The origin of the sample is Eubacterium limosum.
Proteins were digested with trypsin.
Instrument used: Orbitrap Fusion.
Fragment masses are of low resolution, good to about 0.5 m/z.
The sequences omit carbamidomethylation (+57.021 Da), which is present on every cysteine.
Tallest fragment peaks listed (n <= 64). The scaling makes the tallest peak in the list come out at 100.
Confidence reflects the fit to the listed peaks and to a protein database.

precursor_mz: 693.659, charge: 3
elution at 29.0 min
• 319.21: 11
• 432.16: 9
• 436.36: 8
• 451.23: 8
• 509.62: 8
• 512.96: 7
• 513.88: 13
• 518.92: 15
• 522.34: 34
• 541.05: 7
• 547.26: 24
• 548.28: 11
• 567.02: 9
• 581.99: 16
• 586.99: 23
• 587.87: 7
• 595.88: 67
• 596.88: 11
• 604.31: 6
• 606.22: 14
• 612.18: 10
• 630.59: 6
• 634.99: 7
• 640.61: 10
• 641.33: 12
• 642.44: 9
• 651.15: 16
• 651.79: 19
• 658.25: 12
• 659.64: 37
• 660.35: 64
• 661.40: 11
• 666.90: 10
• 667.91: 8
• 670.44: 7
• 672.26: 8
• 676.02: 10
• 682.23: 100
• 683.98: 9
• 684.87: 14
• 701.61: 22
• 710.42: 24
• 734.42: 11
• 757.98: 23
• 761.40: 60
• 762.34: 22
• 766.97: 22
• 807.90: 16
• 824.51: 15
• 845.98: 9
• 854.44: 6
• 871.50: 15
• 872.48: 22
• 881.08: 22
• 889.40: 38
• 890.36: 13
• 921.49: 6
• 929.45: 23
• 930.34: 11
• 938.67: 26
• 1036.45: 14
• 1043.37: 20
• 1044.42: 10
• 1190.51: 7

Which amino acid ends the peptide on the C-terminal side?
K, that is, lysine.

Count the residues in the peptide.
Number of residues: 19.

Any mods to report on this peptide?
No, none to report.

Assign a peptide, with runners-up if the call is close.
{"ACTHAAGPYNFQTIDIDGK": 0.99}

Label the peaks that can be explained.
319.21 -> y3; 432.16 -> y4; 547.26 -> y5; 660.35 -> y6; 761.40 -> y7; 889.40 -> y8; 1036.45 -> y9; 518.92 -> y9 2+; 734.42 -> y13 2+; 612.18 -> b6; 1043.37 -> b10; 522.34 -> b10 2+; 1190.51 -> b11; 595.88 -> b11 2+; 659.64 -> b12 2+; 710.42 -> b13 2+; 766.97 -> b14 2+; 824.51 -> b15 2+; 881.08 -> b16 2+; 938.67 -> b17 2+; 757.98 -> b14-H2O 2+; 929.45 -> b9 or b17-H2O 2+; 548.28 -> y5 isotope; 661.40 -> y6 isotope; 762.34 -> y7 isotope; 890.36 -> y8 isotope; 1044.42 -> b10 isotope

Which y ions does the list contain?
y3, y4, y5, y6, y7, y8, y9 and y13.